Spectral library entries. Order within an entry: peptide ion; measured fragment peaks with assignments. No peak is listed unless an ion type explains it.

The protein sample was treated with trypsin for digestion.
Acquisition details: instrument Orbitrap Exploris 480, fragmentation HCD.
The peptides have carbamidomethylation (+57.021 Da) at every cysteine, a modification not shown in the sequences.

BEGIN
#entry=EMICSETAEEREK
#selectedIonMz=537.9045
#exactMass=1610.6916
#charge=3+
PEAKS
m/z 129.102, Int. 1000 <y1-H2O>
m/z 130.086, Int. 153 <y1-NH3>
m/z 133.043, Int. 197 <immonium C(cam)>
m/z 147.113, Int. 377 <y1>
m/z 233.095, Int. 208 <a2>
m/z 539.754, Int. 115 <y9(2+)>
m/z 619.768, Int. 265 <y10(2+)>
m/z 690.345, Int. 149 <y5>
m/z 761.376, Int. 201 <y6>
m/z 862.422, Int. 247 <y7>
m/z 1078.497, Int. 181 <y9>
END
Confidence: 99%

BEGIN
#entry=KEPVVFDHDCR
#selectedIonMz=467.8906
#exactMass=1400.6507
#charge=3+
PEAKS
m/z 110.071, Int. 930 <immonium H>
m/z 120.080, Int. 587 <immonium F>
m/z 169.133, Int. 1000 <int(PV-CO)>
m/z 175.119, Int. 324 <y1>
m/z 197.128, Int. 936 <int(PV)>
m/z 240.134, Int. 419 <b2-H2O>
m/z 258.144, Int. 194 <b2>
m/z 294.119, Int. 173 <y4(2+)>
m/z 296.197, Int. 218 <int(PVV)>
m/z 335.149, Int. 861 <y2>
m/z 425.169, Int. 228 <y6(2+)>
m/z 450.173, Int. 194 <y3>
m/z 474.702, Int. 323 <y7(2+)>
m/z 524.233, Int. 118 <y8(2+)>
m/z 572.763, Int. 287 <y9(2+)>
m/z 587.233, Int. 512 <y4>
m/z 702.259, Int. 390 <y5>
m/z 849.328, Int. 724 <y6>
m/z 948.397, Int. 711 <y7>
m/z 1047.460, Int. 202 <y8>
END
Confidence: 99%

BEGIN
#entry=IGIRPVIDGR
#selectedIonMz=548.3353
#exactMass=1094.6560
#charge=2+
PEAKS
m/z 112.086, Int. 67 <immonium R-NH3>
m/z 143.118, Int. 88 <a2>
m/z 158.092, Int. 93 <y1-NH3>
m/z 171.112, Int. 115 <b2>
m/z 175.118, Int. 221 <y1>
m/z 197.128, Int. 43 <int(PV)>
m/z 215.112, Int. 46 <y2-NH3>
m/z 232.140, Int. 1000 <y2>
m/z 440.297, Int. 96 <b4>
m/z 539.823, Int. 72 <precursor-NH3(2+)>
m/z 656.369, Int. 247 <y6>
m/z 864.526, Int. 586 <b8>
m/z 921.549, Int. 38 <b9>
m/z 965.549, Int. 88 <y9-NH3>
END
Confidence: 99%